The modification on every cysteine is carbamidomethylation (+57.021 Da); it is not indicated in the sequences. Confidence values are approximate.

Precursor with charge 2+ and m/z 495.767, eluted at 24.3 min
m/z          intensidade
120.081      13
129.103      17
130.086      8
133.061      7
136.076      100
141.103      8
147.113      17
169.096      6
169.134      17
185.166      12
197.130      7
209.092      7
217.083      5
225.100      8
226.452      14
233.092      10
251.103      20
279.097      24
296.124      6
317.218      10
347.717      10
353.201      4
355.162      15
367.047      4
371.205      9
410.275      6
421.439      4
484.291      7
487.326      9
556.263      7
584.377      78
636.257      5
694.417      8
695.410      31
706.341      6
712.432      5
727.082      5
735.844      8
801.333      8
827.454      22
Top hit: YDQPGLGLK
Reliability: 0.99
Monoisotopic mass: 989.5182 Da | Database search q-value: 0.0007 | Residues whose order the peaks leave open: G5-L6, G7-L8
Explained peaks: 129.103 [y1-H2O] | 130.086 [y1-NH3] | 136.076 [imm(Y)] | 147.113 [y1] | 251.103 [a2] | 279.097 [b2] | 317.218 [y3] | 487.326 [y5] | 584.377 [y6] | 695.410 [y7-NH3] | 712.432 [y7] | 827.454 [y8]

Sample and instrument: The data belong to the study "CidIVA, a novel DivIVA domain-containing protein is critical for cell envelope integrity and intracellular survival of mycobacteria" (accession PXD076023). Sample conditions: organism: Mycobacterium smegmatis; material: cell lysate immunoprecipitate; treatment: anti-FLAG pull-down; time: 12 h growth. Digestion of the proteins employed trypsin. The measurements used orbitrap as the mass spectrometer and HCD for fragmentation.